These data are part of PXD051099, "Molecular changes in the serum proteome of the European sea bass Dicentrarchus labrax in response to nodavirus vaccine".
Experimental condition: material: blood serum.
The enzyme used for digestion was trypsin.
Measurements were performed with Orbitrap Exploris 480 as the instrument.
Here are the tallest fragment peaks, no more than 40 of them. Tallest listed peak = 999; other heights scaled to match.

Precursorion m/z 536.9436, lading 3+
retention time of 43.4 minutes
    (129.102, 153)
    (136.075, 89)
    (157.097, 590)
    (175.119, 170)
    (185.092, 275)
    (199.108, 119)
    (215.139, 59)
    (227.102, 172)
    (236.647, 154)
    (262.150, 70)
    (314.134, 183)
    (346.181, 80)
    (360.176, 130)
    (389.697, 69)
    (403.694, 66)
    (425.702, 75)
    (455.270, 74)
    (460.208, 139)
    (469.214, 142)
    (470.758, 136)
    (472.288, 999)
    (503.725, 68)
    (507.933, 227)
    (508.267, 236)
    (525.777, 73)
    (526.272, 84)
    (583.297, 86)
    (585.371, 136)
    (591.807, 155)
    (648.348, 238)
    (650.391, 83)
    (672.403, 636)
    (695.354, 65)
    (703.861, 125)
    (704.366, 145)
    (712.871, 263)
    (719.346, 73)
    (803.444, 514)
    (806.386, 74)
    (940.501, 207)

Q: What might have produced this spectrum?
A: {"SPEINQHMSIPISR": "99%"}

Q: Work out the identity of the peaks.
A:
157.097,a2
175.119,y1
185.092,b2
199.108,PE-28 internal
227.102,PE internal
236.647,y4^2
262.150,y2
314.134,b3
403.694,b7^2
460.208,b8-18^2
469.214,b8^2
470.758,y8^2
472.288,y4
503.725,b9-18^2
507.933,y13^3
508.267,y13^3+i
525.777,y9-18^2
526.272,y9-17^2
583.297,y10-17^2
585.371,y5
591.807,y10^2
648.348,y11^2
672.403,y6
703.861,y12-18^2
704.366,y12-18^2+i
712.871,y12^2
719.346,PEINQH internal
803.444,y7
806.386,b7
940.501,y8